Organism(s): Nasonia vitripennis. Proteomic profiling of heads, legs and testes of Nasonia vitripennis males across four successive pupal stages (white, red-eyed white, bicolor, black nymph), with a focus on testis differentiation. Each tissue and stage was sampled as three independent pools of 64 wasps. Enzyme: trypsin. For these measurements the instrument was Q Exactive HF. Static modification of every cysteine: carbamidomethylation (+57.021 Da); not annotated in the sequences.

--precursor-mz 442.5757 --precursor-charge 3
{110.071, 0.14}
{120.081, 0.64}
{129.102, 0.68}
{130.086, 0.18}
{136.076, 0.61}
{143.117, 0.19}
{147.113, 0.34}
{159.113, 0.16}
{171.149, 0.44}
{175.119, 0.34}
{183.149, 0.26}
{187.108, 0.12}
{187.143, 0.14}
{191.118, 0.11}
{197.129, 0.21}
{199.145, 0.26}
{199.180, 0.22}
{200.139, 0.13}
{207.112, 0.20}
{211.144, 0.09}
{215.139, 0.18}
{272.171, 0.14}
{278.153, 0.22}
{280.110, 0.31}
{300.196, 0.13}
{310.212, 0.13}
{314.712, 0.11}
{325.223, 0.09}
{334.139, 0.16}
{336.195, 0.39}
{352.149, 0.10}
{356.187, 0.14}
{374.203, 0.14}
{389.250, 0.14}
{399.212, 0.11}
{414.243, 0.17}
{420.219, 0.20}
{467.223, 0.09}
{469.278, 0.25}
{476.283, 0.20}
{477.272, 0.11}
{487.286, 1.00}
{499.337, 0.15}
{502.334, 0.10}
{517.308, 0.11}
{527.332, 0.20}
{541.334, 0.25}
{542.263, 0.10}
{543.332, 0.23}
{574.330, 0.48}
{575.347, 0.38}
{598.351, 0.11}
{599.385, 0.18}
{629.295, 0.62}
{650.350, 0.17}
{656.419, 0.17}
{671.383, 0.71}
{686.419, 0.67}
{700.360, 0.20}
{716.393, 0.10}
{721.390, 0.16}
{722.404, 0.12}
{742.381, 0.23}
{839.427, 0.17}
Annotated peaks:
- y1 +K, 147.113
- y2 +M, 278.153
- y4 +TY, 542.263
- y5 +S, 629.295
- y6 +L, 742.381
- y7 +P, 839.427
- y7 2+, 420.219
- b4, 374.203
- b5 +L, 487.286
- y1-H2O, 129.102
- y1-NH3, 130.086
- b5-H2O, 469.278
- int. STY-H2O, 334.139
- int. STY, 352.149
- imm. Y, 136.076
Ranking:
1. KSGTLPLSTYMK - 99%
PTMs: none
Calculated mass: 1324.7061 Da
Share of listed intensity explained: 32%
Cleavages seen: 7 of 11
Measured neutral mass: 1324.705 Da
Order not fixed by the main ion series: K1-T4, T9-Y10
Looks chimeric with: FAKPVLPGQTLR [z=3] - y1 175.119, y3 389.250, y4 517.308, y5 574.330, y6 671.383